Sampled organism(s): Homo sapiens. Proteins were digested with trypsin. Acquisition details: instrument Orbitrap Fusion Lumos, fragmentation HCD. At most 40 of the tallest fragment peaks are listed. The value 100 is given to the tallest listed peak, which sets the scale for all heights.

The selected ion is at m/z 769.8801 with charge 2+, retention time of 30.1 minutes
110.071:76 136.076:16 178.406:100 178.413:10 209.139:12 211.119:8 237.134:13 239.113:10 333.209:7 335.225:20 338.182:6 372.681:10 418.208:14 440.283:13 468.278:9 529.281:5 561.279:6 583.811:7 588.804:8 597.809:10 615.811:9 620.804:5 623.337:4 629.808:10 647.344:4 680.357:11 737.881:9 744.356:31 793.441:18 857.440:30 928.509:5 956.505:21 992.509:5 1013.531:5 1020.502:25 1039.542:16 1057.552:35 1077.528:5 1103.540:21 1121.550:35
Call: (+304.21)-YM(+15.99)ELYTHVY
Reliability: 0.99
Molecular formula: C66[13C]7H104N12[15N]2O20S; Mass error: +0.6 ppm; Share of listed intensity explained: 65%; Cleavages seen: 6 of 8; Source protein: Cullin-1 (CUL1, Q13616); Position in protein: 42-50
Fragment annotation: imm. H 110.071, imm. Y 136.076, int. HV-CO 209.139, int. TH-CO 211.119, int. HV 237.134, int. TH 239.113, int. THV 338.182, y(3) 418.208, a(1) 440.283, b(1) 468.278, b(7)-H2O++ 620.804, b(7)++ 629.808, b(3)-CH4SO 680.357, parent-CH4SO++ 737.881, b(3) 744.356, b(4)-CH4SO 793.441, b(4) 857.440, b(5)-CH4SO 956.505, a(5) 992.509, b(5) 1020.502, b(6)-CH4SO 1057.552, b(6)-H2O 1103.540, b(6) 1121.550